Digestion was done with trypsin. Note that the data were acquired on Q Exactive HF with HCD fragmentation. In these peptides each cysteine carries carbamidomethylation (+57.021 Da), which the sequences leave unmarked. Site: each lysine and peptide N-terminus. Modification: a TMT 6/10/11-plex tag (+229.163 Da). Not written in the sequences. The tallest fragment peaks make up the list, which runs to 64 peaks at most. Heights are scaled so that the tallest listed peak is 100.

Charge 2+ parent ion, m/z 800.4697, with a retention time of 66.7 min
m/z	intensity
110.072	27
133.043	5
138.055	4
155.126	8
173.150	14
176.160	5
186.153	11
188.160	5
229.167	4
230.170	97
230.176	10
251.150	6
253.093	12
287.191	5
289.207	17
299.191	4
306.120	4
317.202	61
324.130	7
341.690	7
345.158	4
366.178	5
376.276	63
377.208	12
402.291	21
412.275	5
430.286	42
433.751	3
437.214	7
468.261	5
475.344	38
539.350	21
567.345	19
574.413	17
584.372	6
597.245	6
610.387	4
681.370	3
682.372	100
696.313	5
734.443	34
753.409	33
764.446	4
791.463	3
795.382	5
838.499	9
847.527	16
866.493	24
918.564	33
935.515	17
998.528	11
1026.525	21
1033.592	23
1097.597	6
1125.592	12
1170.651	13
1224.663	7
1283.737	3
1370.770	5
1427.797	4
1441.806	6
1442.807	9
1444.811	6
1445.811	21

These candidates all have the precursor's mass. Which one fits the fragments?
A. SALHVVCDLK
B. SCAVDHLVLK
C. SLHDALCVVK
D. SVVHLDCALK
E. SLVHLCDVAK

The answer is C. Ion matches (b and y): 4 for A, 4 for B, 20 for C, 4 for D and 6 for E.

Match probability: 99%
Peak labels: 110.07 H immonium; 133.04 C(cam) immonium; 230.17 cleaved tag; 251.15 int(LH); 253.09 int(HD); 289.21 a1; 317.20 b1; 324.13 int(HDA); 345.16 int(ALC); 366.18 int(LHD); 376.28 y1; 377.21 b5 2+; 402.29 a2; 412.28 b2-H2O; 430.29 b2; 433.75 b6 2+; 437.21 int(LHDA); 475.34 y2; 539.35 a3; 567.35 b3; 574.41 y3; 682.37 b4; 734.44 y4; 753.41 b5; 791.46 prec-H2O 2+; 838.50 a6; 847.53 y5; 866.49 b6; 918.56 y6; 998.53 a7; 1026.53 b7; 1033.59 y7; 1097.60 a8; 1125.59 b8; 1170.65 y8; 1224.66 b9; 1283.74 y9